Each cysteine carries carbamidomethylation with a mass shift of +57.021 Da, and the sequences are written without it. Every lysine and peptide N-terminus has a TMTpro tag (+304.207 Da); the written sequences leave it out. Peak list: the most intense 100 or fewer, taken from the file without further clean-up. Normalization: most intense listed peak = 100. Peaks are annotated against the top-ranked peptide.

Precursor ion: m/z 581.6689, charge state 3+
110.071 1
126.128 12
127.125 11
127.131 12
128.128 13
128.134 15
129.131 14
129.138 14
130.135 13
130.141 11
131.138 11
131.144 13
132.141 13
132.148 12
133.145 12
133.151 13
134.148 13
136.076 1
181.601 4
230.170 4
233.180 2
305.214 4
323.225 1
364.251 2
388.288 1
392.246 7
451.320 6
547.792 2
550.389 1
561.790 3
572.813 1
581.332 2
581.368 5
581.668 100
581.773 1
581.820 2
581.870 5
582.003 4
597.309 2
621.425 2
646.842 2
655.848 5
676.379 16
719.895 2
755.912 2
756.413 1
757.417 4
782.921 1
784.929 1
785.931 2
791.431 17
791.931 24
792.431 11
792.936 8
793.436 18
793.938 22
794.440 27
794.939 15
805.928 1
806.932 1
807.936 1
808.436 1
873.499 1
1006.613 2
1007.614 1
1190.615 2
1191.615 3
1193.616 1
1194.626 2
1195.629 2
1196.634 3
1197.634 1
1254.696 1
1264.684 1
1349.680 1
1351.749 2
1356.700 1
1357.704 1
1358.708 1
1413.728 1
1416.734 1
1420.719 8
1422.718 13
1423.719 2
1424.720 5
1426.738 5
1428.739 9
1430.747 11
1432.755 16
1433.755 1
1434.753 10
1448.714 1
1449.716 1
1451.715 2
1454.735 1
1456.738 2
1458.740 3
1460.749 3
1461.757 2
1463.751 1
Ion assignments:
mz,ion
126.128,reporter
127.125,reporter
127.131,reporter
128.128,reporter
128.134,reporter
129.131,reporter
129.138,reporter
130.135,reporter
130.141,reporter
131.138,reporter
131.144,reporter
132.141,reporter
132.148,reporter
133.145,reporter
133.151,reporter
134.148,reporter
305.214,cleaved tag
364.251,a1
392.246,b1
451.320,y1
550.389,y2
581.668,precursor^3
621.425,y3
676.379,y10^2
873.499,y5
1193.616,b9
1254.696,y9
1351.749,y10
Proposed sequence: SPPGQVTEAVK plus a sodium ion in place of a proton (+21.982 Da), site not determined (possible, 40%); other (possible, 60%)

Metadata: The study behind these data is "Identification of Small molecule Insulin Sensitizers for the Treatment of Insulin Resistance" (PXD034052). The sample under study is from Mus musculus. Peptides were generated by digestion with trypsin. Instrument: Orbitrap Eclipse; fragmentation: HCD.